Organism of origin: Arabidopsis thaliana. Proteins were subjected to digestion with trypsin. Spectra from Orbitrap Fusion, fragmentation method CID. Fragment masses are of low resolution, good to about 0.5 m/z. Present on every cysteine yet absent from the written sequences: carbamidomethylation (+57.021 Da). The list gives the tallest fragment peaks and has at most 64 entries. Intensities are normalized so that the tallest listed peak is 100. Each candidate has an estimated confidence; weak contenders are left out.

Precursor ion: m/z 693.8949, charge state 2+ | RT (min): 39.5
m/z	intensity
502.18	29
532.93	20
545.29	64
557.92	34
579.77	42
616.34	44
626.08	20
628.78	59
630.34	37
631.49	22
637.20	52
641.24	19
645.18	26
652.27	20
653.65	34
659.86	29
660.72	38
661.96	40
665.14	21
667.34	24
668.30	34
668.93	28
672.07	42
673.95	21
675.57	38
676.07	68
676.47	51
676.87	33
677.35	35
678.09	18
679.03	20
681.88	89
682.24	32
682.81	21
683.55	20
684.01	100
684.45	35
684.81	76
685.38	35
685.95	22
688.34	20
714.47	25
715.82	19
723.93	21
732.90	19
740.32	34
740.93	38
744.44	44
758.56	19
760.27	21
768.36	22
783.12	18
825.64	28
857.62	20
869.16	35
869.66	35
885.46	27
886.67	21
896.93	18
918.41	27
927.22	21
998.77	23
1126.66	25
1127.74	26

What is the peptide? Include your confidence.
LM[Oxidation]QLQQQQLLK (prob. 99%)

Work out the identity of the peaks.
502.18 -> b4 | 630.34 -> b5 | 758.56 -> b6 | 885.46 -> y7 | 998.77 -> y8 | 1126.66 -> y9 | 1127.74 -> b9

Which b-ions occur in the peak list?
b4, b5, b6 and b9.

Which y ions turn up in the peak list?
y7, y8 and y9.

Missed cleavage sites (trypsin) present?
It has none.